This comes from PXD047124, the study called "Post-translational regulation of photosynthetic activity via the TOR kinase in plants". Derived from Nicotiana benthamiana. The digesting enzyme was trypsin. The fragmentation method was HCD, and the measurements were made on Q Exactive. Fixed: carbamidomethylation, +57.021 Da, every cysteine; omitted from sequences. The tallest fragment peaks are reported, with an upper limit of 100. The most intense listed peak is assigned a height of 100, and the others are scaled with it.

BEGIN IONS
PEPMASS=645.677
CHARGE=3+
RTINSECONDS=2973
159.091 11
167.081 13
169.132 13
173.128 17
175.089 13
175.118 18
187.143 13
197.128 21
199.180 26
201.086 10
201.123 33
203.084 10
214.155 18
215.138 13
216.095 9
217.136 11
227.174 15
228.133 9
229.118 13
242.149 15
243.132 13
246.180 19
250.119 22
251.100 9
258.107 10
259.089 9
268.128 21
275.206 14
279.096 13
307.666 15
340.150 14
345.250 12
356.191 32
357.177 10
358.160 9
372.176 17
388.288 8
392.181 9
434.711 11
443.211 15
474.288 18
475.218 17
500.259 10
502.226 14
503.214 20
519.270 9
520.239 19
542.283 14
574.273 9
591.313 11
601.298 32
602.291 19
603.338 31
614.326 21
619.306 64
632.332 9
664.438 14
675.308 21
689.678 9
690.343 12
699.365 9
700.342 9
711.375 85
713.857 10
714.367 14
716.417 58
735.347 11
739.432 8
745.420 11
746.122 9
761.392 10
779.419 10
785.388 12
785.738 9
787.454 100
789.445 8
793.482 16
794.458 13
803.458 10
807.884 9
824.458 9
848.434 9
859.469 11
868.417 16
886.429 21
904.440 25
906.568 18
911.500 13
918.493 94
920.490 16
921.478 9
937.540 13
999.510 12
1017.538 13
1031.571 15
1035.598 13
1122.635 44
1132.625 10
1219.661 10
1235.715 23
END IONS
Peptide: QLDYVPSTIMALEEVVK
Est. probability: 99%
Modified residues: none
Formula: C87H143N19O28S
Calculated mass: 1934.0071 Da
Share of listed intensity explained: 42%
Backbone bonds with an ion: 14 of 16
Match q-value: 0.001
Observed mass: 1934.009 Da
Peak annotations: 173.128 [y3^2+] | 214.155 [a2] | 242.149 [b2] | 246.180 [y2] | 340.150 [b3-NH3] | 345.250 [y3] | 357.177 [b3] | 358.160 [int. EEV] | 372.176 [int. LEE] | 392.181 [int. LDY] | 443.211 [int. ALEE] | 474.288 [y4] | 475.218 [int. DYVP] | 502.226 [b4-H2O] | 503.214 [b4-NH3] | 520.239 [b4] | 591.313 [a5] | 601.298 [b5-H2O] | 603.338 [y5] | 619.306 [b5] | 716.417 [y6] | 785.388 [b7-H2O] | 787.454 [y7] | 886.429 [b8-H2O] | 904.440 [b8] | 918.493 [y8] | 999.510 [b9-H2O] | 1031.571 [y9] | 1132.625 [y10] | 1219.661 [y11]